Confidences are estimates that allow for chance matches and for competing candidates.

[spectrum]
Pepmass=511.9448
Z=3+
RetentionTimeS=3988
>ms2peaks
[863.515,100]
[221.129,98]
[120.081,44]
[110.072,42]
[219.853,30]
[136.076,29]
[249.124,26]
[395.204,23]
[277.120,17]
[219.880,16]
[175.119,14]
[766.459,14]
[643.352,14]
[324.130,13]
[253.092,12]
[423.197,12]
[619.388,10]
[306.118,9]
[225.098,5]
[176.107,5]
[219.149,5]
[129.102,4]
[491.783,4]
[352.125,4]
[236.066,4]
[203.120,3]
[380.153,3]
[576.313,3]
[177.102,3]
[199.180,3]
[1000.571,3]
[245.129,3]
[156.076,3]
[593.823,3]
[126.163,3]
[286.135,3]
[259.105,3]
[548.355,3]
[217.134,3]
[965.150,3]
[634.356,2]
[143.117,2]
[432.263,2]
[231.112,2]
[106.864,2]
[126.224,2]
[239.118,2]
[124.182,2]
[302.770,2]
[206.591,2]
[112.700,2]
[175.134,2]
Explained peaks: 175.119 is y1 +R | 548.355 is y4 +FII | 619.388 is y5 +A | 766.459 is y6 +F | 863.515 is y7 +P | 432.263 is y7 2+ | 1000.571 is y8 +H | 593.823 is y10 2+ +AD | 643.352 is y11 2+ +V | 249.124 is b2 +TF | 634.356 is y11-H2O 2+ | 231.112 is b2-H2O | 221.129 is a2 | 217.134 is internal-PF-CO | 225.098 is internal-DH-CO | 245.129 is internal-PF | 253.092 is internal-DH | 324.130 is internal-ADH | 423.197 is internal-VADH | 576.313 is internal-PFAFI | 110.072 is imm(H) | 120.081 is imm(F)
Peptide matches: {"TFVADHPFAFIIR": "99%"}
Mods: none | Monoisotopic mass: 1532.8140 Da | Precursor error: -0.9 ppm | Bond coverage: 8 of 12 | Source protein: LP08647p (Spn43Aa, Q8MQZ7) | Residues: 367-379 | Organism: Drosophila melanogaster

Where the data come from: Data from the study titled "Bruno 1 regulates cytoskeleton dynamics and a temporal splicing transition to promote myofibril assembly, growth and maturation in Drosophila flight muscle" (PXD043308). Sample organism: Drosophila melanogaster. Sample details: material: flight muscle. Proteolysis: trypsin. Instrument and fragmentation method: Q Exactive HF, HCD.